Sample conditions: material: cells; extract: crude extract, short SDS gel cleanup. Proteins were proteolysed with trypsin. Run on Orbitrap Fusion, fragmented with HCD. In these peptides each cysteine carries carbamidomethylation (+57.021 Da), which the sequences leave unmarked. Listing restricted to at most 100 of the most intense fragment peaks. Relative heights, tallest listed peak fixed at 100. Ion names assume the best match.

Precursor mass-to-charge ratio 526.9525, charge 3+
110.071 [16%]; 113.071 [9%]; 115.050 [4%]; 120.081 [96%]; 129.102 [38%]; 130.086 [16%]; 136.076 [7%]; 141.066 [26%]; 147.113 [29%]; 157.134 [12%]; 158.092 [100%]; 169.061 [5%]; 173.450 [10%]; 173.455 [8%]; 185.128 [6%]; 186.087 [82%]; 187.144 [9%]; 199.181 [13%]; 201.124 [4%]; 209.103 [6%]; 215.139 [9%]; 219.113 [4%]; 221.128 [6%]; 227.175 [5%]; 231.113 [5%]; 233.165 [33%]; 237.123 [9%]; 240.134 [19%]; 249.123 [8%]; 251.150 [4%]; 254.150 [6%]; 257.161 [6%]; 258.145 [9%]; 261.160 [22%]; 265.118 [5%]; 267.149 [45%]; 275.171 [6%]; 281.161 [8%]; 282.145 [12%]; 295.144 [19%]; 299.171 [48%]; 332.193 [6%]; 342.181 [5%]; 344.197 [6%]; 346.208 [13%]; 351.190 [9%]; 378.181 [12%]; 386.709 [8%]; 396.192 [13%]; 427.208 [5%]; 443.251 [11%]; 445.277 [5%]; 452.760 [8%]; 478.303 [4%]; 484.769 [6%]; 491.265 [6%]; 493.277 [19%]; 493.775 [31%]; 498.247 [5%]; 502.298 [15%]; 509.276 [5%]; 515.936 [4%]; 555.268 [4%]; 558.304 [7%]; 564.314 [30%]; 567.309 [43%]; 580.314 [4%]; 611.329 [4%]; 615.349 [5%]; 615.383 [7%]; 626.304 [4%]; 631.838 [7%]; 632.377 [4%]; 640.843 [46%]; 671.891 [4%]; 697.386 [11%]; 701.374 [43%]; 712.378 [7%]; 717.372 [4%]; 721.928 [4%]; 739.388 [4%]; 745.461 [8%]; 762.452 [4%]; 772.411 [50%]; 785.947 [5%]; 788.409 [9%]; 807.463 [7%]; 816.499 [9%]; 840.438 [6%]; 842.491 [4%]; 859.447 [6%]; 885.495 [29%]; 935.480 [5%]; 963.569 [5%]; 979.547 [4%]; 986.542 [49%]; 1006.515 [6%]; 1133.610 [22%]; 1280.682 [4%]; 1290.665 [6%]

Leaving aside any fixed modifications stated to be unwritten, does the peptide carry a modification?
Negative.

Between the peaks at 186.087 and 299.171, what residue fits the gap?
Gap of 113.084 observed, consistent with residue mass 113.084 for leucine or isoleucine (L/I).

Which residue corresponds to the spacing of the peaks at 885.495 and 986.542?
The residue mass of threonine (T) is 101.048, which matches the gap of 101.047.

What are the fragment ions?
y1 147.11; y2 275.17; y3 346.21; y4 493.28; y5 564.31; y6 701.37; y6^2+ 351.19; y7 772.41; y7^2+ 386.71; y8 885.50; y8^2+ 443.25; y9 986.54; y9^2+ 493.78; y10 1133.61; y10^2+ 567.31; y11 1280.68; y11^2+ 640.84; y12^2+ 697.39; b2 186.09; b3 299.17; y1-H2O 129.10; y1-NH3 130.09; y2-H2O 257.16; y2-NH3 258.15; y9-H2O^2+ 484.77; y10-H2O^2+ 558.30; y11-H2O^2+ 631.84; b2-NH3 169.06; b3-H2O 281.16; b3-NH3 282.15; a2 158.09; AI-CO internal 157.13; AI internal 185.13; TL-CO internal 187.14; AH internal 209.10; TL internal 215.14; AF internal 219.11; FT-CO internal 221.13; FT-H2O internal 231.11; IF-CO internal 233.17; FT internal 249.12; IF internal 261.16; FF-CO internal 267.15; FF internal 295.14; FFT-H2O internal 378.18; FFT internal 396.19; AHAF internal 427.21; IFFT internal 509.28; H immonium 110.07; F immonium 120.08

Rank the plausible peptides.
NAIFFTLAHAFAQK
Posterior probability: 99%

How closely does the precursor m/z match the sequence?
Computed m/z 526.9524, giving +0.1 ppm error.

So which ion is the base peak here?
m/z 158.092, ion a2, the first 2 residues (NA), charge 1+, minus CO.